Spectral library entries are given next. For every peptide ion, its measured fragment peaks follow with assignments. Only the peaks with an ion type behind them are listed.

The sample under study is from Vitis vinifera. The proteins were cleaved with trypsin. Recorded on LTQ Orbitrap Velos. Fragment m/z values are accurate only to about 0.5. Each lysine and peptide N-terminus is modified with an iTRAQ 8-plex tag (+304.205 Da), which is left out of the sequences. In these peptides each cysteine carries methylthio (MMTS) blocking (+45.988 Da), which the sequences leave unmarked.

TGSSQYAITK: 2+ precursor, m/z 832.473
136.1 193 Imm-Y
406.3 271 b1
451.3 501 y1
463.3 180 b2
522.3 86 a3
532.3 83 b3-18
550.3 215 b3
552.4 628 y2
609.3 80 a4
619.4 120 b4-18
637.4 222 b4
665.5 352 y3
736.5 392 y4
747.4 171 b5-18
765.4 727 b5
823.7 876 precursor-18^2+
899.6 354 y5
910.5 69 b6-18
928.5 648 b6
971.5 121 a7
981.5 131 b7-18
999.5 999 b7
1027.6 73 y6
1094.6 62 b8-18
1112.6 723 b8
1195.7 121 b9-18
1201.8 69 y8
1213.7 207 b9
1258.7 333 y9
Assignment confidence: 0.99